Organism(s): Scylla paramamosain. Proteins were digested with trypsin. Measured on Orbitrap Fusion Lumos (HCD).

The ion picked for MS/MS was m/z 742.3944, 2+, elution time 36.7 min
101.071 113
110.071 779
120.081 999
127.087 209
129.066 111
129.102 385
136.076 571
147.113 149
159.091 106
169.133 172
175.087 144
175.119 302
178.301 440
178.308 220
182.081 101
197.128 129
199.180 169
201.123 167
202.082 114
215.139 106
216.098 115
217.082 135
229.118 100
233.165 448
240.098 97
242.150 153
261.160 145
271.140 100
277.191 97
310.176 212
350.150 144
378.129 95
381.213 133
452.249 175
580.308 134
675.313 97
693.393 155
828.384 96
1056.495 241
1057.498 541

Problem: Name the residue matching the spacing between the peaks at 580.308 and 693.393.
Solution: For a gap of 113.085, the match is leucine or isoleucine (L/I), with residue mass 113.084.

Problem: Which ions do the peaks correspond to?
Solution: 120.081 [imm. F], 136.076 [imm. Y], 233.165 [a2], 129.102 [y1-H2O], 310.176 [y2], 452.249 [y4], 693.393 [y6], 147.113 [y1], 261.160 [b2], 580.308 [y5], 381.213 [y3], 101.071 [imm. Q], 271.140 [internal QAA]

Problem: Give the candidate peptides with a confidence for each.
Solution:
1. LFTNSEVIQAAYK (0.99)

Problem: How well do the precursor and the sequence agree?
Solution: We calculate m/z 742.3932, so the error is +1.6 ppm.

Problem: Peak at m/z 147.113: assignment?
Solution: The ion observed at m/z 147.113 is y1. It represents the last residue (K), charge 1+.

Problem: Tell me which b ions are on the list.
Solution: b2.

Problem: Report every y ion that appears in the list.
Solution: y1, y2, y3, y4, y5 and y6.